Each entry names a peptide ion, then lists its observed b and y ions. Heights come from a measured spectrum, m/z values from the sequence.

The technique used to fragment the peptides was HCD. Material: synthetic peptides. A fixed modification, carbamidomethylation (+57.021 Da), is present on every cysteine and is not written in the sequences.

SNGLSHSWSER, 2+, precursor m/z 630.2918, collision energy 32
175.119 22 y1+
202.082 27 b2+
259.104 72 b3+
304.162 4 y2+
372.188 7 b4+
391.194 18 y3+
401.186 27 y6++
444.702 29 y7++
459.220 3 b5+
501.244 11 y8++
529.754 45 y9++
543.236 1 b10++
577.273 29 y4+
586.776 16 y10++
596.279 8 b6+
664.305 78 y5+
683.311 6 b7+
801.364 54 y6+
869.390 2 b8+
888.396 100 y7+
956.422 1 b9+
1001.480 9 y8+
1058.501 21 y9+
1085.465 2 b10+
1172.544 1 y10+

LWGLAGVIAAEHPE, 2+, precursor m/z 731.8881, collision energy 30
148.060 35 y1+
245.113 27 y2+
300.171 59 b2+
357.192 100 b3+
382.172 30 y3+
470.276 13 b4+
511.215 8 y4+
541.313 14 b5+
582.252 22 y5+
598.335 4 b6+
653.289 35 y6+
675.346 4 y13++
697.403 9 b7+
766.373 49 y7+
865.441 14 y8+
922.463 72 y9+
993.500 65 y10+
1106.584 11 y11+
1163.605 72 y12+
1349.685 2 y13+

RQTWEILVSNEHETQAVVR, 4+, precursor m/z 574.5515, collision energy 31
175.119 17 y1+
274.187 3 y2+
285.167 2 b2+
286.651 6 b4++
351.172 5 b5++
373.256 2 y3+
386.215 10 b3+
407.714 2 b6++
444.293 7 y4+
464.256 2 b7++
470.254 14 y8++
534.775 6 y9++
557.306 8 b9++
591.797 12 y10++
635.313 83 y11++
673.399 15 y6+
684.847 98 y12++
701.337 100 b5+
741.389 56 y13++
797.931 10 y14++
802.442 17 y7+
814.421 57 b6+
862.452 3 y15++
927.505 14 b7+
939.501 16 y8+
1068.543 3 y9+

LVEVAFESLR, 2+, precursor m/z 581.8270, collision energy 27
175.119 4 y1+
213.160 75 b2+
288.203 2 y2+
326.177 3 y5++
342.202 46 b3+
361.695 4 y6++
375.235 13 y3+
411.229 1 y7++
441.271 11 b4+
475.751 3 y8++
504.278 20 y4+
512.308 5 b5+
525.285 3 y9++
651.346 42 y5+
659.376 1 b6+
722.383 69 y6+
788.419 1 b7+
821.452 41 y7+
875.451 1 b8+
950.494 100 y8+
1049.563 6 y9+

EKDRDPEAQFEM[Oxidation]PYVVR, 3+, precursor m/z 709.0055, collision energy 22
175.119 17 y1+
274.187 10 y2+
317.190 10 y5++
373.172 5 b3+
373.256 7 y3+
390.707 11 y6++
435.701 9 b7++
455.229 10 y7++
471.220 13 b8++
528.763 26 y8++
529.273 16 b4+
535.249 45 b9++
592.792 12 y9++
608.783 46 b10++
628.311 9 y10++
633.372 100 y5+
644.300 53 b5+
673.305 53 b11++
741.353 64 b6+
741.358 64 y12++
746.822 61 b12++
780.407 37 y6+
870.395 7 b7+
876.922 10 y14++
909.450 41 y7+
926.415 7 b15++
934.436 13 y15++
941.432 14 b8+
975.949 10 b16++
1056.518 35 y8+
1069.491 16 b9+
1184.577 5 y9+
1216.559 6 b10+

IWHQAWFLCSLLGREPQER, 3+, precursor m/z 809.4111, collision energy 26
175.119 10 y1+
300.171 13 b2+
437.230 43 b3+
529.273 8 y4+
565.288 18 b4+
592.823 2 y10++
636.325 17 b5+
729.380 14 y12++
802.914 23 y13++
822.405 3 b6+
895.954 48 y14++
931.473 80 y15++
995.502 100 y16++
1064.031 57 y17++

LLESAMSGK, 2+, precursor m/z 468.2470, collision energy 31
147.113 4 y1+
204.134 7 y2+
227.175 27 b2+
291.166 20 y3+
356.218 1 b3+
411.705 1 y8++
422.207 10 y4+
493.244 7 y5+
580.276 32 y6+
709.319 100 y7+
822.403 27 y8+

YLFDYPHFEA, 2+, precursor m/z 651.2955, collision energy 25
277.155 43 b2+
424.223 3 b3+
513.222 7 y8++
539.250 7 b4+
600.278 26 y5+
763.341 15 y6+
878.368 20 y7+
1025.436 100 y8+
1138.520 11 y9+

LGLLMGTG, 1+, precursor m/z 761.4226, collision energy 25
284.197 100 b3+
365.149 44 y4+
397.281 74 b4+
478.233 36 y5+
528.321 99 b5+
585.343 38 b6+
686.391 46 b7+

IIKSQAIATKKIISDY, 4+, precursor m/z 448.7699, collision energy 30
182.081 100 y1+
227.175 15 b2+
285.684 1 b5++
297.108 21 y2+
321.203 6 b6++
355.270 1 b3+
377.745 2 b7++
384.140 5 y3+
413.263 1 b8++
432.618 1 b12+++
433.753 2 y7++
442.302 1 b4+
450.926 1 y12+++
484.277 2 y8++
497.224 1 y4+
499.324 1 b14+++
519.795 7 y9++
522.635 24 y14+++
527.835 1 b10++
537.666 18 b15+++
560.329 51 y15+++
576.337 5 y10++
591.882 10 b11++
610.308 1 y5+
611.856 5 y11++
641.398 18 b6+
648.424 7 b12++
675.885 3 y12++
719.401 35 y13++
738.403 3 y6+
754.482 2 b7+
783.448 12 y14++
866.498 1 y7+
967.546 2 y8+
1038.583 3 y9+
1054.662 2 b10+
1151.667 1 y10+
1222.704 1 y11+

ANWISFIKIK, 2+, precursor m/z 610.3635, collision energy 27
147.113 14 y1+
186.087 24 b2+
260.197 7 y2+
372.167 52 b3+
388.292 11 y3+
485.251 9 b4+
501.376 6 y4+
517.823 39 y8++
572.283 1 b5+
574.845 20 y9++
648.444 12 y5+
735.476 100 y6+
832.435 2 b7+
848.560 60 y7+
1034.640 33 y8+
1073.614 7 b9+

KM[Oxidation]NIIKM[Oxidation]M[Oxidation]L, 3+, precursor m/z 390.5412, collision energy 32
132.102 58 y1+
276.138 42 b2+
279.137 12 y2+
390.181 95 b3+
426.173 14 y3+
446.243 13 b7++
503.265 100 b4+
554.268 67 y4+
616.349 54 b5+
667.352 31 y5+
744.444 82 b6+

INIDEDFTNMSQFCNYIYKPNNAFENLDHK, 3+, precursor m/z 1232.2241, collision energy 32
147.113 3 y1+
228.134 100 b2+
284.172 51 y2+
341.218 13 b3+
399.199 10 y3+
456.245 5 b4+
512.283 5 y4+
585.288 9 b5+
626.326 16 y5+
649.810 9 y11++
700.315 5 b6+
713.857 11 y12++
755.368 5 y6+
902.437 6 y7+
973.474 6 y8+
1062.474 7 b9+
1070.500 10 y17++
1087.517 6 y9+
1144.034 9 y18++
1251.579 15 y20++
1298.612 70 y11+
1317.099 12 y21++
1374.121 9 y22++
1424.645 11 y23++
1426.707 12 y12+
1498.179 5 y24++
1555.692 8 y25++
1589.771 10 y13+
1702.855 6 y14+